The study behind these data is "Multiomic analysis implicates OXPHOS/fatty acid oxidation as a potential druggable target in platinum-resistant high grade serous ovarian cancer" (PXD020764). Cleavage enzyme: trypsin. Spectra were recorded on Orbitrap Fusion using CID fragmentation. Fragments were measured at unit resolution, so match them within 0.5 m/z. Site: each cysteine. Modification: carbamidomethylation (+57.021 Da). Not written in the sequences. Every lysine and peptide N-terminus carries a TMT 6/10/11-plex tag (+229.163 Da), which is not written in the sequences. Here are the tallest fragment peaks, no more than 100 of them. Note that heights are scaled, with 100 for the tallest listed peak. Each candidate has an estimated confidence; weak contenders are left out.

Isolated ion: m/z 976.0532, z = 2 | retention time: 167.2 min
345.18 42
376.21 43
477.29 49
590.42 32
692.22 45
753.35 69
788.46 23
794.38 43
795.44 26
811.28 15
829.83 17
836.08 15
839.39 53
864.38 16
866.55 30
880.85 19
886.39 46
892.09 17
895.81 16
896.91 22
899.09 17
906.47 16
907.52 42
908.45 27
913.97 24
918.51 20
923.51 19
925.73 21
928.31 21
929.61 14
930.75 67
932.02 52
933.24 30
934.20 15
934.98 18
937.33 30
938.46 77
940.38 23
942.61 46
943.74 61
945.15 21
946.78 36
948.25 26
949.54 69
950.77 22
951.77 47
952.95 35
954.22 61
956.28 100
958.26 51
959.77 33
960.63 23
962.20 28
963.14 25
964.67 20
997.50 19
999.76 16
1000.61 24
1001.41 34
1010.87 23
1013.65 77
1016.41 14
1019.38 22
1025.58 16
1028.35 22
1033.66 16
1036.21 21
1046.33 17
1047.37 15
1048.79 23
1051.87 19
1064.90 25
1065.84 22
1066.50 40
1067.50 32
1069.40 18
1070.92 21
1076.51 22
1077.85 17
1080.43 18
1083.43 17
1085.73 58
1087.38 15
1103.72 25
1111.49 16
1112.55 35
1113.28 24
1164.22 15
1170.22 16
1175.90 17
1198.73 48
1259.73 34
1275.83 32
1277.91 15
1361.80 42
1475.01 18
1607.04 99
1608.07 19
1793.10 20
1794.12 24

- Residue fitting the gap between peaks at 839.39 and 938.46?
  The gap comes to 99.07. The residue that fits is valine (V), residue mass 99.07.

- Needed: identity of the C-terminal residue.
  Lysine (K).

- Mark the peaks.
  376.21 [y1]; 477.29 [y2]; 590.42 [y3]; 753.35 [y4]; 866.55 [y5]; 1013.65 [y6]; 1112.55 [y7]; 1259.73 [y8]; 1607.04 [y11]; 345.18 [b1]; 692.22 [b4]; 839.39 [b5]; 938.46 [b6]; 1198.73 [b8]; 1361.80 [b9]; 811.28 [a5]; 1608.07 [y11 13C]

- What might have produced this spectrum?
  DPSYFVFLYLTK (99%)

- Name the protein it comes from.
  Prolyl endopeptidase-like (PREPL, Q4J6C6), residues 249 to 260.

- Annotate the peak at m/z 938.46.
  You are looking at b6 at m/z 938.46, which corresponds to the first 6 residues (DPSYFV), charge 1+.

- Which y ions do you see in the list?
  y1, y2, y3, y4, y5, y6, y7, y8 and y11.